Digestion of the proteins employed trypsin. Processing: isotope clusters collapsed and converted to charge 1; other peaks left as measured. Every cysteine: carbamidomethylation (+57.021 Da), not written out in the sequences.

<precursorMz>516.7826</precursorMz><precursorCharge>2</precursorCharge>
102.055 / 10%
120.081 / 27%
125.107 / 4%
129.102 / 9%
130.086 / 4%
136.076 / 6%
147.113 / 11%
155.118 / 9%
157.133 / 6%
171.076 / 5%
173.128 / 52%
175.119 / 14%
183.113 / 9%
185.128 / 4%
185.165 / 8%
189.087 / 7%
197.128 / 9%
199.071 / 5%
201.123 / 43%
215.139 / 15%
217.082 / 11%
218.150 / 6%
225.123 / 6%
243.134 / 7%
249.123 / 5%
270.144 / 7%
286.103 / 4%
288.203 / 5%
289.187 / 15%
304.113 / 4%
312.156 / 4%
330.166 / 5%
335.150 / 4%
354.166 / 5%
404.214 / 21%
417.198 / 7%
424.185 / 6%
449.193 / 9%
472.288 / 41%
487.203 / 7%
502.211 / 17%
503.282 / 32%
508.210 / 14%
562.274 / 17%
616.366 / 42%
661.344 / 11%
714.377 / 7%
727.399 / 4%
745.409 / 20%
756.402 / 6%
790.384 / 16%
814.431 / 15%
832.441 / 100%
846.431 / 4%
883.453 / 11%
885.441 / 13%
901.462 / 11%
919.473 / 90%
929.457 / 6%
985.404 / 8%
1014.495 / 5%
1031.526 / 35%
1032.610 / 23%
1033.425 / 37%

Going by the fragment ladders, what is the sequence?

The uncharged mass of the precursor at m/z 516.7826 (2+) is 1031.551 Da.

y ions: C-terminus first, starting mass water plus a proton (19.018):
y1 147.113: +128.095 = K
y2 218.150: +71.037 = A
y3 289.187: +71.037 = A
y4 404.214: +115.027 = D
y5 503.282: +99.068 = V
y6 616.366: +113.084 = L/I
y7 745.409: +129.043 = E
y8 832.441: +87.032 = S
y9 919.473: +87.032 = S
From the final y ion to the whole peptide (MH+): 113.08 = L/I

Series: b; read from: N-terminus; start: a proton (1.007):
b2 201.123: +200.116 = perhaps L/I + S, or T + V (order unknown)
b4 417.198: +216.075 = perhaps D + T, or E + S (order unknown)

The peptide LSSELVDAAK is the match, with a theoretical mass of 1031.550 Da. The ladders do not distinguish L from I.

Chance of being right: 0.99
Fragment ions:
102.055: imm. E
129.102: y1-H2O
130.086: y1-NH3
147.113: y1
173.128: a2
183.113: b2-H2O
189.087: SE-CO internal
199.071: SE-H2O internal
201.123: b2
215.139: EL-CO internal
217.082: SE internal
218.150: y2
225.123: EL-H2O internal
243.134: EL internal
270.144: b3-H2O
286.103: SSE-H2O internal
289.187: y3
304.113: SSE internal
312.156: SEL-H2O internal
330.166: SEL internal
404.214: y4
417.198: b4
503.282: y5
616.366: y6
727.399: y7-H2O
745.409: y7
814.431: y8-H2O
832.441: y8
901.462: y9-H2O
919.473: y9